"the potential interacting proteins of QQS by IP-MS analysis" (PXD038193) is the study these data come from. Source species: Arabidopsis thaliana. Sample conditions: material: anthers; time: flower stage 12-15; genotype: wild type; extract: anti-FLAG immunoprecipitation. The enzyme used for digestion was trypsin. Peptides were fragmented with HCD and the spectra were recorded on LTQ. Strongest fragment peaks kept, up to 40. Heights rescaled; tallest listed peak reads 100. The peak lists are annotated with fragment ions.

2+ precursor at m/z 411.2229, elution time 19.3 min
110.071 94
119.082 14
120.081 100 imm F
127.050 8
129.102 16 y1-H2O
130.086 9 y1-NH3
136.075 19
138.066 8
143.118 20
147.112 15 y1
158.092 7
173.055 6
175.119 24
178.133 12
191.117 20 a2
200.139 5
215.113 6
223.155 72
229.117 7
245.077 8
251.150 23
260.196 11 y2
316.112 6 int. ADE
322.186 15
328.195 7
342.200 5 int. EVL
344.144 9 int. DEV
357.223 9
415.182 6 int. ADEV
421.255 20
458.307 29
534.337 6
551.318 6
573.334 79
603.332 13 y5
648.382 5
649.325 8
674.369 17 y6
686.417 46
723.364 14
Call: FADEVLK (highly likely)
Modifications: none
Monoisotopic mass: 820.4331 Da
Precursor mass error: -2.2 ppm
Explained intensity: 28%
Protein: Trafficking protein particle complex subunit (TRAPPC5, Q9FGU1)
Protein positions: 182-188
Taxon: Arabidopsis thaliana
Neutral mass: 820.431 Da
Order not shown by the fragments: D3-V5